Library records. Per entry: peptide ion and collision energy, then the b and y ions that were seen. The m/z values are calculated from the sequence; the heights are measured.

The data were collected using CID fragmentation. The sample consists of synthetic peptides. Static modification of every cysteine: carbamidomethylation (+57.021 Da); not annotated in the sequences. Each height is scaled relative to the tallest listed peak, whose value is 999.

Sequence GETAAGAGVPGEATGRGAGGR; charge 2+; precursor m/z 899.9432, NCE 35
289.162 10 y3
360.199 10 y4
417.220 110 y5
466.239 20 y10^2
487.215 10 b6
543.276 140 y12^2
558.252 20 b7
592.810 40 y13^2
615.273 40 b8
621.321 70 y14^2
630.343 20 y7
656.839 30 y15^2
685.350 90 y16^2
714.342 100 b9
720.869 80 y17^2
731.391 20 y8
756.387 90 y18^2
784.377 70 b19^2
802.428 240 y9
806.911 999 y19^2
811.394 20 b10
868.416 10 b11
871.432 40 y20^2
931.470 10 y10
988.492 10 y11
997.458 40 b12
1068.496 909 b13
1085.545 330 y12
1184.613 10 y13
1241.635 60 y14
1312.672 10 y15
1369.693 20 y16
1382.666 90 b16
1439.687 20 b17
1440.730 10 y17
1510.724 20 b18
1567.746 10 b19
1624.767 60 b20

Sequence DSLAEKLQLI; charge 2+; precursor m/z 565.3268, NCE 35
203.066 10 b2
245.186 250 y2
316.150 140 b3
373.245 50 y3
387.187 180 b4
486.329 110 y4
499.779 999 b9^2
507.813 10 y9^2
516.230 230 b5
614.424 240 y5
644.325 60 b6
743.466 470 y6
757.409 160 b7
814.503 519 y7
885.468 759 b8
927.587 60 y8
998.552 360 b9

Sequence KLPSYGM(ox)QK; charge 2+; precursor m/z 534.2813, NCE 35
242.186 140 b2
413.692 350 y7^2
461.229 20 b8^2
470.234 200 y8^2
479.228 30 y4
642.292 30 y5
729.324 30 y6
826.376 999 y7
921.450 20 b8
939.460 130 y8

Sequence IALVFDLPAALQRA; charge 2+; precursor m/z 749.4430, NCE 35
246.156 30 y2
298.213 90 b3
374.215 80 y3
397.281 110 b4
487.299 140 y4
544.349 70 b5
551.306 10 y10^2
558.336 90 y5
600.840 30 y11^2
629.373 40 y6
657.382 100 y12^2
659.376 230 b6
692.901 20 y13^2
704.919 160 b13^2
726.426 999 y7
772.460 370 b7
839.510 200 y8
869.513 10 b8
940.550 60 b9
954.537 330 y9
1011.587 90 b10
1101.605 619 y10
1124.671 70 b11
1200.674 90 y11
1252.730 50 b12
1313.758 10 y12

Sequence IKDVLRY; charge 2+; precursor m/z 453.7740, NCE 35
182.081 20 y1
242.186 130 b2
338.182 30 y2
357.213 60 b3
363.237 110 b6^2
397.232 350 y6^2
550.335 120 y4
665.362 999 y5
725.467 20 b6
793.457 40 y6

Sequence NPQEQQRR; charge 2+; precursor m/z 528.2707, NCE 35
175.119 624 y1
294.172 125 y4^2
340.162 125 b3
422.723 500 y6^2
441.215 624 b7^2
469.204 375 b4
471.249 999 y7^2
587.337 749 y4
716.380 125 y5
881.422 874 b7

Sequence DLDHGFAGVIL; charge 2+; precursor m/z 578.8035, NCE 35
245.186 170 y2
401.276 20 y4
456.714 220 b9^2
472.313 30 y5
513.256 999 b10^2
685.294 40 b6
756.331 40 b7
813.462 30 y8
912.421 669 b9
1025.505 120 b10

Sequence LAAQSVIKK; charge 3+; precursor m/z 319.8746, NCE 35
185.128 110 b2
351.729 20 y6^2
387.248 999 y7^2
388.292 100 y3
422.766 799 y8^2
574.392 30 y5

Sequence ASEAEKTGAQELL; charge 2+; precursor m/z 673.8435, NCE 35
245.186 60 y2
288.119 40 b3
359.156 60 b4
374.229 40 y3
430.248 40 y8^2
487.233 60 b10^2
488.199 170 b5
494.769 10 y9^2
502.287 110 y4
530.288 60 y10^2
551.754 490 b11^2
573.324 140 y5
594.809 470 y11^2
608.296 999 b12^2
616.294 180 b6
630.346 230 y6
638.325 90 y12^2
717.341 150 b7
731.393 120 y7
774.363 80 b8
845.400 150 b9
859.488 180 y8
973.458 170 b10
988.531 110 y9
1059.568 60 y10
1102.501 240 b11
1215.585 40 b12